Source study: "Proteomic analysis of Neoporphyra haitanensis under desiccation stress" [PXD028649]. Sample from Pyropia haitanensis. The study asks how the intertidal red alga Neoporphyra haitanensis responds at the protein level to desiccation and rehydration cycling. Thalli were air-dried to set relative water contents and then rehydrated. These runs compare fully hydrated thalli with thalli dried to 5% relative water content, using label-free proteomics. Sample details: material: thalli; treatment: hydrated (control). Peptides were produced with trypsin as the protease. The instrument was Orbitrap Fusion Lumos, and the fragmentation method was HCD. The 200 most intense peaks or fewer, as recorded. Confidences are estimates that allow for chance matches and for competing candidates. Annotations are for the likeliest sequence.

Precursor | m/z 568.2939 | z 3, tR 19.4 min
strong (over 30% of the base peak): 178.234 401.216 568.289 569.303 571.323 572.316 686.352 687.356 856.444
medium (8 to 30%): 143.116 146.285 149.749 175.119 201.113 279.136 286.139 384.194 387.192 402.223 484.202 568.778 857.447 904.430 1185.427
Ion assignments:
y1 +R	175.119
y3 +PE	401.216
y3 2+	201.113
y5 +GL	571.323
y6 +D	686.352
y8 +GL	856.444
b9	904.430
y3-NH3	384.194
b5-NH3 2+	279.136
int. GLD	286.139
int. TGLD	387.192
y3 M+1	402.223
y6 M+1	687.356
y8 M+1	857.447
Leading candidate: TKNETATTGLDGLPER
How sure: 90%
Modifications: none | Molecular formula: C70H119N21O28 | Calculated monoisotopic mass: 1701.8533 Da | Precursor mass error: +3.8 ppm | Cleavages seen: 6 of 15 | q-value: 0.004 | Protein match: Uncharacterized protein (I4F81_005438, A0ACC3BYT9) | Precursor neutral mass: 1701.860 Da